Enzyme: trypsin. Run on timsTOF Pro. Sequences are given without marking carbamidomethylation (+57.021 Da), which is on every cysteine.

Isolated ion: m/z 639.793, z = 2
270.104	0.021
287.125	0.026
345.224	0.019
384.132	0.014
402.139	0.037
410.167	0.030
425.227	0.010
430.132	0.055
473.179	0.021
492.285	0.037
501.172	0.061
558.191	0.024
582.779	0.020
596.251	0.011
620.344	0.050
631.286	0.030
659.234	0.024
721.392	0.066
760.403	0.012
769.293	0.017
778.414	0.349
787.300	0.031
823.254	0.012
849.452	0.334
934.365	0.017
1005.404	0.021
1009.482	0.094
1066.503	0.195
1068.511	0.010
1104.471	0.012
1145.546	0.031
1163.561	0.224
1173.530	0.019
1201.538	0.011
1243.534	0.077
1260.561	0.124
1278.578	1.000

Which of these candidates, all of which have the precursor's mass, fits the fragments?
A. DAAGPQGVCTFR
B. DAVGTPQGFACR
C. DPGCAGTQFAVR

Candidate C. b and y ions with a match: 2 for A, 2 for B and 19 for C.

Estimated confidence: confident
Peak assignments:
270.10  b3
345.22  y3
402.14  a4
425.23  y8^2
430.13  b4
473.18  a5
492.29  y4
501.17  b5
558.19  b6
620.34  y5
631.29  precursor-NH3^2
659.23  b7
721.39  y6
760.40  y7-H2O
769.29  b8-H2O
778.41  y7
787.30  b8
849.45  y8
934.37  b9
1005.40  b10
1009.48  y9
1066.50  y10
1104.47  b11
1145.55  y11-H2O
1163.56  y11
1278.58  precursor